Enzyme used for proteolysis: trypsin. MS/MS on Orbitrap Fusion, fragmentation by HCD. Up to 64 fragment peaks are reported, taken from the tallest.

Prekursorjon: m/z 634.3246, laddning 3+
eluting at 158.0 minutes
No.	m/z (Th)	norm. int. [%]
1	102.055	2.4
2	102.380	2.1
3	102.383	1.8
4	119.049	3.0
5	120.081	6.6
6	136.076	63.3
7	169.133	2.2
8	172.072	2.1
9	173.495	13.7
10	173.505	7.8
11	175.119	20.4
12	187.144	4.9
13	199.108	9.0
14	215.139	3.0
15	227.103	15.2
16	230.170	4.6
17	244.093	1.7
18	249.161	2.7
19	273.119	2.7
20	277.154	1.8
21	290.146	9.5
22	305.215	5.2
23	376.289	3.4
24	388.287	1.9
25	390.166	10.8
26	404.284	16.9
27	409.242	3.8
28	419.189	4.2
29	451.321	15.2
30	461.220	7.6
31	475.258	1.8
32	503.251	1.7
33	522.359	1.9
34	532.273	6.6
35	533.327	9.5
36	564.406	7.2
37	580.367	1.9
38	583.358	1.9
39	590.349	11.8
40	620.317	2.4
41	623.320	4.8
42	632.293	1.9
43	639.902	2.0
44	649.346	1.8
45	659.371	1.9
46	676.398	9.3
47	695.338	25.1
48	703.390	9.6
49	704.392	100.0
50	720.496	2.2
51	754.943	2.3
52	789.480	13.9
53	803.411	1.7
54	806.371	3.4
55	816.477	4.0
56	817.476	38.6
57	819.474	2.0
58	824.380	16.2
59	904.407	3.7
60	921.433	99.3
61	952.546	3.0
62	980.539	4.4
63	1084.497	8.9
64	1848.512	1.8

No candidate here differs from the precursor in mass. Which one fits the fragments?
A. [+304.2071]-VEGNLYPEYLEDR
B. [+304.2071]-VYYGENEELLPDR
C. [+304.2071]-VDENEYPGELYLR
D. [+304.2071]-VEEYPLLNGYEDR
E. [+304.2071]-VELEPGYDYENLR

A, peptide [+304.2071]-VEGNLYPEYLEDR.

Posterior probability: 0.99
Assigned peaks: 102.055 -> imm E; 136.076 -> imm Y; 172.072 -> internal-GN; 175.119 -> y1; 199.108 -> internal-PE-CO; 227.103 -> internal-PE; 249.161 -> internal-LY-CO; 273.119 -> y2-NH3; 277.154 -> internal-LY; 290.146 -> y2; 305.215 -> tag ion; 376.289 -> a1; 390.166 -> internal-YPE; 404.284 -> b1; 419.189 -> y3; 461.220 -> y7 2+; 503.251 -> internal-LYPE; 532.273 -> y4; 533.327 -> b2; 590.349 -> b3; 632.293 -> internal-PEYLE; 676.398 -> a4; 695.338 -> y5; 704.392 -> b4; 789.480 -> a5; 806.371 -> y6-H2O; 817.476 -> b5; 824.380 -> y6; 904.407 -> y7-NH3; 921.433 -> y7; 952.546 -> a6; 980.539 -> b6; 1084.497 -> y8